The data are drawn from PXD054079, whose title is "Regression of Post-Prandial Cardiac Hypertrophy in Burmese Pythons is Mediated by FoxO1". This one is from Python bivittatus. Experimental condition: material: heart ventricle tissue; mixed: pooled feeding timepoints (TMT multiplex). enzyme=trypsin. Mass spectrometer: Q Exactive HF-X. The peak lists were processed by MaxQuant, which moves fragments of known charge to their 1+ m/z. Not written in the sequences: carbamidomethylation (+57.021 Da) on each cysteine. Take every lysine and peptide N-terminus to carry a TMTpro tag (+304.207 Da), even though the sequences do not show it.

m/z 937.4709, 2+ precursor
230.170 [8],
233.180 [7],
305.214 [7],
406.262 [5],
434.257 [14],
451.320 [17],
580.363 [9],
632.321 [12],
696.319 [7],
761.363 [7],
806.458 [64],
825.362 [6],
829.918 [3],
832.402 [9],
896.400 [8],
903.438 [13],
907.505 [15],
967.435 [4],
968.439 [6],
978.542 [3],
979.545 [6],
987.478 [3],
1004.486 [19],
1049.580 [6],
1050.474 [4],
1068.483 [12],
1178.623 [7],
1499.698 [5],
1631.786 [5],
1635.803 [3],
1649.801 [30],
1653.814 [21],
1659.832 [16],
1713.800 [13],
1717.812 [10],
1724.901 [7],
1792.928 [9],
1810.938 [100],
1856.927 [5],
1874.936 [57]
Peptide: EM[Oxidation]DEAATPEEK, confident, 99%
Molecular formula: C66[13C]14H130N14[15N]4O30S
Theoretical neutral mass: 1872.9272 Da
Precursor mass error: +0.0 ppm
Precursor neutral mass: 1872.927 Da
Residues whose order the peaks leave open: M2-D3, P8-E9
Ions assigned: whole tag (305.214), a1 (406.262), b1 (434.257), y1 (451.320), y2 (580.363), b3-CH4SO (632.321), b3 (696.319), b4-CH4SO (761.363), y4 (806.458), b4 (825.362), b5-CH4SO (832.402), b5 (896.400), b6-CH4SO (903.438), y5 (907.505), b6 (967.435), y6 (978.542), b7-CH4SO (1004.486), y7 (1049.580), b7-H2O (1050.474), b7 (1068.483), y8 (1178.623)